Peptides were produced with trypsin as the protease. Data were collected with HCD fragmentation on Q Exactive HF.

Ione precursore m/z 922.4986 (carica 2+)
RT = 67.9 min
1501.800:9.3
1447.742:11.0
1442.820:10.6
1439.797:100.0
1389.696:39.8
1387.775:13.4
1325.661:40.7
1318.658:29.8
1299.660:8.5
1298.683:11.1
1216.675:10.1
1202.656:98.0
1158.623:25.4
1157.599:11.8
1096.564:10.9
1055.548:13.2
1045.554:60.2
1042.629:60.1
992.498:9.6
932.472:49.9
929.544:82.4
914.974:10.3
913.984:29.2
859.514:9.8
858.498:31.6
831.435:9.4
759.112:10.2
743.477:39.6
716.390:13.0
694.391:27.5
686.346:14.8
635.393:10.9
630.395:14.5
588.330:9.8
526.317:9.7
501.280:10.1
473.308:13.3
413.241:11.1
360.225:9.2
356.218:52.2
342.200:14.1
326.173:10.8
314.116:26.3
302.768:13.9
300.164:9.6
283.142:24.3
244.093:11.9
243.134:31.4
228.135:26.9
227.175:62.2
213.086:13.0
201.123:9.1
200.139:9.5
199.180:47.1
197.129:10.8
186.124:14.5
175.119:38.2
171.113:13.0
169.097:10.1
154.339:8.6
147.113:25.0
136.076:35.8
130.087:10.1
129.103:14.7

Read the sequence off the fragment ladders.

Since the precursor at m/z 922.4986 has charge 2+, its neutral mass is 1842.983 Da.

The y series is read from the C-terminus and starts from water plus a proton (19.018):
y1 147.113: +128.095 = K
y3 360.225: +213.112 = possibly G + R, or N + V (order not shown)
y4 473.308: +113.083 = L/I
y5 588.330: +115.022 = D
y6 716.390: +128.060 = Q
y7 831.435: +115.045 = D
y8 932.472: +101.037 = T
y9 1045.554: +113.082 = L/I
y10 1158.623: +113.069 = L/I
y11 1318.658: +160.035 = C(+57.02)
y12 1389.696: +71.038 = A
From the final y ion to the full peptide (MH+): 454.29 = residues not identified by this step

From the N-terminus, the b series, with one proton (1.007) as its origin:
b2 227.175: +226.168 = a mass that would fit L/I + L/I
b3 356.218: +129.043 = E
b5 526.317: +170.099 = possibly A + V, or G + L/I (order not shown)
b6 686.346: +160.029 = C(+57.02)

From b 356.218, y 1389.696 and the neutral mass: 99.08 = V

Partial sequence: [gap 226.168]EVAC(+57.02)LLTDQDL[gap 213.112]K. L = Leu or Ile.

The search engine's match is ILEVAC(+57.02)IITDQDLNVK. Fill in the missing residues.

226.168 Da is IL, whose residues add up to 226.168.
213.112 Da is NV, whose residues add up to 213.111.
Peptide mass: 1842.976 Da (calculated).

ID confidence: firm
Peak identities: 227.175 b2, 1045.554 y9, 356.218 b3, 932.472 y8, 199.180 a2, 1389.696 y12, 1318.658 y11, 913.984 prec-NH3²⁺, 1158.623 y10, 147.113 y1, 686.346 b6, 129.103 y1-H2O, 342.200 internal-LEV, 473.308 y4, 716.390 y6, 413.241 internal-LEVA, 130.087 y1-NH3, 588.330 y5, 526.317 b5, 831.435 y7, 360.225 y3